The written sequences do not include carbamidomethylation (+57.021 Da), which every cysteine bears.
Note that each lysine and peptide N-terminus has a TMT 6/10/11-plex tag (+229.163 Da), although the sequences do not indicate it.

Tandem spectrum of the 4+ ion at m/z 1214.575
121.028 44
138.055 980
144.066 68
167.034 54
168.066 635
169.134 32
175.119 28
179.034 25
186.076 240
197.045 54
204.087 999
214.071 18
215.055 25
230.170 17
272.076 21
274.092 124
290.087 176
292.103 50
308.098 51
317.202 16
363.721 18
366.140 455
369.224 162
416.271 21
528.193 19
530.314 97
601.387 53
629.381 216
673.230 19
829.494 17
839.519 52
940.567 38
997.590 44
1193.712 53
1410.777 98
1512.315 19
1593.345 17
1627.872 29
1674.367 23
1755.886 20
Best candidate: SVNVPITGPVPTSPNVTVFIPPR, glycosylated (about 2238 Da of glycan, composition uncertain) - 90%
Assignments: oxonium HexNAc fragment at 138.055, oxonium HexNAc fragment at 144.066, oxonium HexNAc-2H2O at 168.066, y1 at 175.119, oxonium HexNAc-H2O at 186.076, oxonium HexNAc at 204.087, intact tag at 230.170, oxonium NeuAc-H2O at 274.092, oxonium NeuAc at 292.103, b1 at 317.202, oxonium HexHexNAc at 366.140, y3 at 369.224, b2 at 416.271, oxonium Hex2HexNAc at 528.193, b3 at 530.314, a4 at 601.387, b4 at 629.381, y7 at 829.494, b6 at 839.519, b7 at 940.567, b8 at 997.590, b10 at 1193.712, Y1²⁺ at 1410.777, Y3²⁺ at 1593.345, Y4²⁺ at 1674.367

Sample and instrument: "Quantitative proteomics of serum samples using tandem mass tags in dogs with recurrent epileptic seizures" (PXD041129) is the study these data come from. organism=Canis lupus. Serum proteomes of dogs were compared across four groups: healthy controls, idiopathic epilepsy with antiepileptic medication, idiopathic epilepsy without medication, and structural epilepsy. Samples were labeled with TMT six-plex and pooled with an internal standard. Serum proteins reduced, alkylated, acetone precipitated, trypsin digested, TMT six-plex labeled, combined with internal standard pool; nanoLC C18 120 min gradient, Q Exactive Plus DDA Top8. Enzyme used for proteolysis: trypsin.